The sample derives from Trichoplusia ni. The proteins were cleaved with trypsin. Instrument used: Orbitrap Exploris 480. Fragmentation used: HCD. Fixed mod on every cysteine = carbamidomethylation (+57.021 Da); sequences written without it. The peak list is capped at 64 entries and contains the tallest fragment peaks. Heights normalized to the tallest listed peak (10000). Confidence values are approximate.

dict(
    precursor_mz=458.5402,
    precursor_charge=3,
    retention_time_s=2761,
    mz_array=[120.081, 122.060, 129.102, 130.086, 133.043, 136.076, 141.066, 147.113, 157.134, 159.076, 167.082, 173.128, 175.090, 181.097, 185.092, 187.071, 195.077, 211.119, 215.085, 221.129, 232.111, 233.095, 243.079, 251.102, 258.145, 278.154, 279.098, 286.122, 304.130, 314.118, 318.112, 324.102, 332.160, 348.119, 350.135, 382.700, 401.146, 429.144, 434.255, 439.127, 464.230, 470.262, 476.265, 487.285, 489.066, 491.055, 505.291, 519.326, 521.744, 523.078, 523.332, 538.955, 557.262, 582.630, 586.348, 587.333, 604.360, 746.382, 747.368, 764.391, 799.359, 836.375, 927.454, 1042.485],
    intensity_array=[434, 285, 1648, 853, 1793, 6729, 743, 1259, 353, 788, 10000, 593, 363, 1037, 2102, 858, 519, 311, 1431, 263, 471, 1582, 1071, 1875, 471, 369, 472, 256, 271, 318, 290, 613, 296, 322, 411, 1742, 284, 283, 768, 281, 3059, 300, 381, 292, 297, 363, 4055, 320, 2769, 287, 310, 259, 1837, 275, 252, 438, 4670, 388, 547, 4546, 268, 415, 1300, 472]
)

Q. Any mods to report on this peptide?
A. No, nothing to report.

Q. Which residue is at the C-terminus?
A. Lysine [K].

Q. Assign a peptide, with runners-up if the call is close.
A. EMADYCVARMK, probability 0.99

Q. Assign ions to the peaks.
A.
mz,ion
147.113,y1+
278.154,y2+
434.255,y3+
505.291,y4+
604.360,y5+
764.391,y6+
382.700,y6++
927.454,y7+
464.230,y7++
1042.485,y8+
521.744,y8++
557.262,y9++
129.102,y1-H2O+
130.086,y1-NH3+
487.285,y4-H2O+
587.333,y5-NH3+
747.368,y6-NH3+
243.079,b2-H2O+
314.118,b3-H2O+
429.144,b4-H2O+
233.095,a2+
304.130,a3+
159.076,internal AD-CO
187.071,internal AD
251.102,internal DY-CO
279.098,internal DY
318.112,internal MAD
324.102,internal YC
350.135,internal ADY
439.127,internal DYC
133.043,C(cam) immonium
136.076,Y immonium

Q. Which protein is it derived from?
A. Spectrin alpha chain isoform X1 (LOC113494614, A0A7E5VKL6), residues 2411 to 2421.

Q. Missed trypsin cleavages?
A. Yes, 1; the enzyme did not cut after R9.

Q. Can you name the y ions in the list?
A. y1, y2, y3, y4, y5, y6, y7, y8 and y9.

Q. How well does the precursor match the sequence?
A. m/z calculated: 458.5385. Resulting error: +3.6 ppm.